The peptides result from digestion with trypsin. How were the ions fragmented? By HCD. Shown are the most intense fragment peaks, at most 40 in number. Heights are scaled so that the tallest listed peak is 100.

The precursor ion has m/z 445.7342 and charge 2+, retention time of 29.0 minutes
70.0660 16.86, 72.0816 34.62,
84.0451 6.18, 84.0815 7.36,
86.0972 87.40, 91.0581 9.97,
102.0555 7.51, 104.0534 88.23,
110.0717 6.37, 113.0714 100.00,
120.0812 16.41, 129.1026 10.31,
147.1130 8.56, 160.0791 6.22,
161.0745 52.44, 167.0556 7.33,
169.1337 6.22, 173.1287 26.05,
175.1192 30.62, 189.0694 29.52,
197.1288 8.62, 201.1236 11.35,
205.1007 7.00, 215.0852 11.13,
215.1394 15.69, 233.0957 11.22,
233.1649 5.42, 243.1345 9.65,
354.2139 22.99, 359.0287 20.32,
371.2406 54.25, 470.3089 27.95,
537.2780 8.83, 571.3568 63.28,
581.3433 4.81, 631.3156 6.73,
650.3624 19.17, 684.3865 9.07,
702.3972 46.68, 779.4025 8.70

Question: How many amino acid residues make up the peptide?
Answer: Residues: 8.

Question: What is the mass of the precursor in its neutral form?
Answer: Neutral mass: 889.454 Da; formula: (m/z − 1.00728) × 2.

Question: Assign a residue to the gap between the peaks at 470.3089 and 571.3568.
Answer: The gap is 101.0479, which matches threonine (T), residue mass 101.0477.

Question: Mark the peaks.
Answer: 175.12 y1, 371.24 y3, 470.31 y4, 571.36 y5, 702.40 y6, 189.07 b2, 354.21 y3-NH3, 684.39 y6-H2O, 161.07 a2, 169.13 int(VP-CO), 173.13 int(TV-CO), 197.13 int(VP), 201.12 int(TV), 205.10 int(MT-CO), 215.09 int(MT-H2O), 233.10 int(MT), 70.07 Imm-P, 72.08 Imm-V, 104.05 Imm-M

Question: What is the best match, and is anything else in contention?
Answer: GMMTVPVR 0.99